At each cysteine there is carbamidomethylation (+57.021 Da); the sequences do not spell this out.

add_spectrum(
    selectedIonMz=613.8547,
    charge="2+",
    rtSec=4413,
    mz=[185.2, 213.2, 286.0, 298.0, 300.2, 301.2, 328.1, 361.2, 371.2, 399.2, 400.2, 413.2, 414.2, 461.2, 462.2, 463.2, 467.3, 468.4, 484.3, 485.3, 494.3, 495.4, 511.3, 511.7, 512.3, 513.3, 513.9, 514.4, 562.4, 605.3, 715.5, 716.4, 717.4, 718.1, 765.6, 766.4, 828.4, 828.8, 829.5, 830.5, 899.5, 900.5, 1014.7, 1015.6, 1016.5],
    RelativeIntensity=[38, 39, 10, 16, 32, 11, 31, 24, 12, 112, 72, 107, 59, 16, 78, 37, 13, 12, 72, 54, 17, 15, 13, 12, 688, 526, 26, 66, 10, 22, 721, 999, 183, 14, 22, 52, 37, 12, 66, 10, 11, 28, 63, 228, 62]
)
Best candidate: IVDALPGVTVSR
Match probability: 99%
Chemical formula: C54H95N15O17; Theoretical neutral mass: 1225.7030 Da; Bonds covered: 6 of 11; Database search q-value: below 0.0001; Protein match: Large ribosomal subunit protein uL6 alpha-beta domain-containing protein (AB1Y20_003292, A0AB34JEE3); Position in protein: 123-134; Species: Prymnesium parvum; Observed mass: 1225.695 Da
Peak labels: 185.2 is a2 | 213.2 is b2 | 300.2 is a3 | 328.1 is b3 | 361.2 is y3 | 399.2 is b4 | 462.2 is y4 | 484.3 is a5 | 512.3 is b5 | 715.5 is y7 | 765.6 is b8 | 828.4 is y8 | 1014.7 is y10

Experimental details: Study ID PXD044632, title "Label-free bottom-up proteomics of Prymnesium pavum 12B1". The sample was obtained from Prymnesium parvum. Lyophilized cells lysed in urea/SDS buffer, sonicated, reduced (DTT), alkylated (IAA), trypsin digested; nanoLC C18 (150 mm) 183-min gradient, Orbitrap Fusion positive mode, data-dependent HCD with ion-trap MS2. Sample details: strain: 12B1; material: lyophilized cell pellet; extract: tryptic peptides (urea/SDS lysate). Digestion of the proteins employed trypsin. Instrument: Orbitrap Fusion; fragmentation: CID. Low-resolution MS/MS; allow 0.5 m/z on fragment masses.